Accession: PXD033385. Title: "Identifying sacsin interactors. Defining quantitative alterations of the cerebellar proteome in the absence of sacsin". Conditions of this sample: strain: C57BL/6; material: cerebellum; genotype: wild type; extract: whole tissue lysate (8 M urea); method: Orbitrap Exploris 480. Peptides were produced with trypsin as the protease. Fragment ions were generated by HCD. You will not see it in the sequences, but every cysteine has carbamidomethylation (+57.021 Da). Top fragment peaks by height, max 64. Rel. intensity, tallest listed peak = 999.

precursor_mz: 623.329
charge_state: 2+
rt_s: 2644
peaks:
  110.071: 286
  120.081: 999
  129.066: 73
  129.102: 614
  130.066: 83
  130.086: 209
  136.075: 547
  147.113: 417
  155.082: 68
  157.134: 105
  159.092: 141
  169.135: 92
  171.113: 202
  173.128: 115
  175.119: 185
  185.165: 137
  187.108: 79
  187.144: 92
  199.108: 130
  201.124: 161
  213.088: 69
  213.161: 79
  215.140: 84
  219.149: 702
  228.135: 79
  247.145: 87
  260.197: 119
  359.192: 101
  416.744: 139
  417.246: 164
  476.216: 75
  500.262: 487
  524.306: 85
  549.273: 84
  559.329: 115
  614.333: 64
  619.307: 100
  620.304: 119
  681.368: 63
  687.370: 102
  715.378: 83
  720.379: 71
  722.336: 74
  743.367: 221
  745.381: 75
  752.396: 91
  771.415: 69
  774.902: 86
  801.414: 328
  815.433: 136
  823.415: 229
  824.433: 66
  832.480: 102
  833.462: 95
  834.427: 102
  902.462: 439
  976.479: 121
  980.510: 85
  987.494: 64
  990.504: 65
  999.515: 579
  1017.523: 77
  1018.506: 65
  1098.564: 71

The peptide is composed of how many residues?
Its length is 10 residues.

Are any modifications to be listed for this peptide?
No reportable modification.

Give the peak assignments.
m/z 120.081: imm. F
m/z 219.149: a2
m/z 129.102: y1-H2O
m/z 999.515: y8
m/z 136.075: imm. Y
m/z 500.262: y8^2
m/z 902.462: y7
m/z 147.113: y1
m/z 801.414: y6
m/z 130.086: y1-NH3
m/z 171.113: int. PT-CO
m/z 199.108: int. PT
m/z 260.197: y2
m/z 687.370: y5
m/z 187.144: int. TL-CO
m/z 247.145: b2
m/z 524.306: y4
m/z 215.140: int. TL
m/z 476.216: int. PTNY

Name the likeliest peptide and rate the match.
  FVPTNYYTLK: near certain

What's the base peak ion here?
m/z 120.081 is labelled imm. F, which refers to the immonium ion of phenylalanine.

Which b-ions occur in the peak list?
b2.